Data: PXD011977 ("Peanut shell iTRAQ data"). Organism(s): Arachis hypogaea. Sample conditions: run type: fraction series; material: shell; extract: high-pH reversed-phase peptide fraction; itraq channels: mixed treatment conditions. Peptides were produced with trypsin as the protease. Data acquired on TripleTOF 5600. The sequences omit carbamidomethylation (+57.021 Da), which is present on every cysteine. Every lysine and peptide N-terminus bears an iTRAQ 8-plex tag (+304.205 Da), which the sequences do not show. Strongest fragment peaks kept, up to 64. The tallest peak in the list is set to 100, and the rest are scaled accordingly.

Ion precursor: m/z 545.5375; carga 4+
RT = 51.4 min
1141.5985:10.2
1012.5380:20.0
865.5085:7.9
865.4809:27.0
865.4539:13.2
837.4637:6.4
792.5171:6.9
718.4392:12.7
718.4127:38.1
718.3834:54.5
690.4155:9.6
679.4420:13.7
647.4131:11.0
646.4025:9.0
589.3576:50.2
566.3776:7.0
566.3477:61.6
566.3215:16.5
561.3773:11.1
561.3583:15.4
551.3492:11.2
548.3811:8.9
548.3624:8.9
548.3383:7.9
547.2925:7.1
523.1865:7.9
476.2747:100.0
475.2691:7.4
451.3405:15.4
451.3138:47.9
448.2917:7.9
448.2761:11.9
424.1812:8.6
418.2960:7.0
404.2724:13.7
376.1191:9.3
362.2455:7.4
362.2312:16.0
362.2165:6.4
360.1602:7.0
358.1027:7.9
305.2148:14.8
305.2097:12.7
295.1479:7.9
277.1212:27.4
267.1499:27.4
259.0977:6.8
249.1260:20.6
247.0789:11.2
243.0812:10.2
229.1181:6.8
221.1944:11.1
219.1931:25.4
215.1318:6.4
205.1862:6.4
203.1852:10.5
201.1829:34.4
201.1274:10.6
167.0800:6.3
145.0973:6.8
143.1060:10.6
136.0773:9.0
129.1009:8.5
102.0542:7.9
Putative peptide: GNLEFFEMDLLDK
How sure: confident
Other possibilities: none
PTMs: only the fixed ones | Formula: C85[13C]14H155N21[15N]2O29S | Theoretical neutral mass: 2178.1492 Da | Matched intensity: 56% | Cleavages seen: 11 of 12 | Measured neutral mass: 2178.121 Da | Order not shown by the fragments: M8-D9
Fragment annotation:
1141.5985:10.2 = b7
1012.5380:20.0 = b6
865.5085:7.9 = ?
865.4809:27.0 = b5
865.4539:13.2 = ?
837.4637:6.4 = ?
792.5171:6.9 = y4
718.4392:12.7 = ?
718.4127:38.1 = b4
718.3834:54.5 = ?
690.4155:9.6 = a4
679.4420:13.7 = y3
647.4131:11.0 = ?
646.4025:9.0 = ?
589.3576:50.2 = b3
566.3776:7.0 = ?
566.3477:61.6 = y2
566.3215:16.5 = ?
561.3773:11.1 = ?
561.3583:15.4 = a3
551.3492:11.2 = ?
548.3811:8.9 = ?
548.3624:8.9 = ?
548.3383:7.9 = y2-H2O
547.2925:7.1 = ?
523.1865:7.9 = int FEMD
476.2747:100.0 = b2
475.2691:7.4 = ?
451.3405:15.4 = ?
451.3138:47.9 = y1
448.2917:7.9 = ?
448.2761:11.9 = a2
424.1812:8.6 = ?
418.2960:7.0 = ?
404.2724:13.7 = ?
376.1191:9.3 = int EMD
362.2455:7.4 = ?
362.2312:16.0 = b1
362.2165:6.4 = ?
360.1602:7.0 = int MDL
358.1027:7.9 = ?
305.2148:14.8 = whole tag
305.2097:12.7 = ?
295.1479:7.9 = int FF
277.1212:27.4 = int EF
267.1499:27.4 = int FF-CO
259.0977:6.8 = ?
249.1260:20.6 = int EF-CO
247.0789:11.2 = ?
243.0812:10.2 = ?
229.1181:6.8 = int DL
221.1944:11.1 = ?
219.1931:25.4 = ?
215.1318:6.4 = ?
205.1862:6.4 = ?
203.1852:10.5 = ?
201.1829:34.4 = ?
201.1274:10.6 = ?
167.0800:6.3 = ?
145.0973:6.8 = ?
143.1060:10.6 = ?
136.0773:9.0 = ?
129.1009:8.5 = ?
102.0542:7.9 = imm E